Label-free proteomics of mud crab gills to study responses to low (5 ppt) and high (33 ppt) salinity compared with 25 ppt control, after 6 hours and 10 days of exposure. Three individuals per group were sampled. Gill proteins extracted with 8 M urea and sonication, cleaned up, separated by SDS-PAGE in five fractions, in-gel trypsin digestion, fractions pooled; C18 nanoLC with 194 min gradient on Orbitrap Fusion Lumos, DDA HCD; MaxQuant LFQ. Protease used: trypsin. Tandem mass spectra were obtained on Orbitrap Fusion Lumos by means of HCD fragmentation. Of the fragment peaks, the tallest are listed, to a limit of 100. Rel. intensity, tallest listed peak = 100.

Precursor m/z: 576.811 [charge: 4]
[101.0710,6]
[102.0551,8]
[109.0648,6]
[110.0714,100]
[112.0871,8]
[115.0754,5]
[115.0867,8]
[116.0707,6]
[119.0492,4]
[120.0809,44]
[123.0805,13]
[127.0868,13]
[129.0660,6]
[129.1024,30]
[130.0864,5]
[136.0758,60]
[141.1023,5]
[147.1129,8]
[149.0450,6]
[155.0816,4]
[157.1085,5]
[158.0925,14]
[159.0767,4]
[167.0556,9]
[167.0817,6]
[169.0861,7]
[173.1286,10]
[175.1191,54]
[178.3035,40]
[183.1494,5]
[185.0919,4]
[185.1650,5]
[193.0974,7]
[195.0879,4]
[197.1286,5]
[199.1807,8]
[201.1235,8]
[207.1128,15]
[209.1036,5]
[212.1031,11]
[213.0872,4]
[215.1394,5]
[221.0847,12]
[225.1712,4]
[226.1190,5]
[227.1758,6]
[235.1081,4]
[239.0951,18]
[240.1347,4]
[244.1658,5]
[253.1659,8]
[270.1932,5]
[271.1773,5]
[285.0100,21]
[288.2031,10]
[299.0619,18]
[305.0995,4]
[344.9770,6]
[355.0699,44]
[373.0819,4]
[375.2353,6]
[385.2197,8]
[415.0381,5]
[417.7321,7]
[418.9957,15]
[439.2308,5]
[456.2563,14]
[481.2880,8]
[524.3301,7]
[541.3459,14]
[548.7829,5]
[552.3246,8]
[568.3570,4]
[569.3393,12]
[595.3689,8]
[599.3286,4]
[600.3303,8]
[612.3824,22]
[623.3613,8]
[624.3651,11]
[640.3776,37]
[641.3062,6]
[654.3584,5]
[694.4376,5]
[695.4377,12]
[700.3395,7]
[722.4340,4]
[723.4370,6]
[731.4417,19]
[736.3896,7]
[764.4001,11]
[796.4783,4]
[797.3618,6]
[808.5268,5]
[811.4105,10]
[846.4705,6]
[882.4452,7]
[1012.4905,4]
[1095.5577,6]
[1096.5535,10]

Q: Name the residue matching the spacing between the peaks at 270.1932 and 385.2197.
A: Gap 115.0265: aspartate (D), residue mass 115.0269.

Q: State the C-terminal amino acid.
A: Arginine, i.e. R.

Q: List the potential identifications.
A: IRDAIAHGYFTGRDGSVISIR (very strong, 99%)

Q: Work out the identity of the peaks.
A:
175.1191 y1
288.2031 y2
375.2353 y3
731.4417 y7
846.4705 y8
654.3584 y12^2
764.4001 y14^2
270.1932 b2
385.2197 b3
456.2563 b4
569.3393 b5
640.3776 b6
417.7321 b8^2
157.1085 y1-H2O
158.0925 y1-NH3
271.1773 y2-NH3
253.1659 b2-NH3
127.0868 b2-NH3^2
439.2308 b4-NH3
541.3459 a5
612.3824 a6
159.0767 int TG
173.1286 int IS-CO
195.0879 int HG
201.1235 int IS
209.1036 int AH
110.0714 H immonium
112.0871 R-NH3 immonium
120.0809 F immonium
136.0758 Y immonium
Another precursor seems to contribute: RIPNAAVLLEQPNFHSHTVR, 4+, precursor 575.57. Ions: b4 481.2880, b5 552.3246, y5 599.3286, b6 623.3613, b7 722.4340, y6 736.3896